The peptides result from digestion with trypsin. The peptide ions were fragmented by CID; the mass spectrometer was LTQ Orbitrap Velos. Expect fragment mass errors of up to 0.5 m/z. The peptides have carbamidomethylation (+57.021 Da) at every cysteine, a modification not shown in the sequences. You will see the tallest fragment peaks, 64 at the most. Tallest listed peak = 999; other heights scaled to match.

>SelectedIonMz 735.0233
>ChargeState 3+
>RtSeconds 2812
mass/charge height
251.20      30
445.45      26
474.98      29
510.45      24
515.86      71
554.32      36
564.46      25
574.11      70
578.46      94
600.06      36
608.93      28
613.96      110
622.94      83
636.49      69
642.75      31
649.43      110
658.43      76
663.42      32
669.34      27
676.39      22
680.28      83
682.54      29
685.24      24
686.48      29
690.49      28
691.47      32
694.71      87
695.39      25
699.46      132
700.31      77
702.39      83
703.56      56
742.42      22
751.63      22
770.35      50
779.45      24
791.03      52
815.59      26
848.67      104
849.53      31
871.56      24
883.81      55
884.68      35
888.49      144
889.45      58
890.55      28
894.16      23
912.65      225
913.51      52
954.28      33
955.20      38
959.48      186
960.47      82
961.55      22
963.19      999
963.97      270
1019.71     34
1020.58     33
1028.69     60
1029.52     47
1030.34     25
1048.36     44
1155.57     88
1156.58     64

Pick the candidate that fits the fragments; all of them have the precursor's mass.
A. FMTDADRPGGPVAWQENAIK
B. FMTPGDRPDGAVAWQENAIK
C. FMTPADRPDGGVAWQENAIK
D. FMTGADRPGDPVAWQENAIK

FMTGADRPGDPVAWQENAIK, candidate D.

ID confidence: 99%
Peak labels: 963.19 (y18++), 912.65 (y17++), 959.48 (y8), 888.49 (y7), 613.96 (b12-H2O++), 649.43 (b13-H2O++), 848.67 (y15++), 578.46 (y10++), 1155.57 (y10), 622.94 (b12++), 702.39 (y6), 960.47 (y8 isotope), 658.43 (b13++), 1156.58 (y10 isotope), 889.45 (y7 isotope), 791.03 (y14++), 1048.36 (b10), 815.59 (b15++), 779.45 (b7)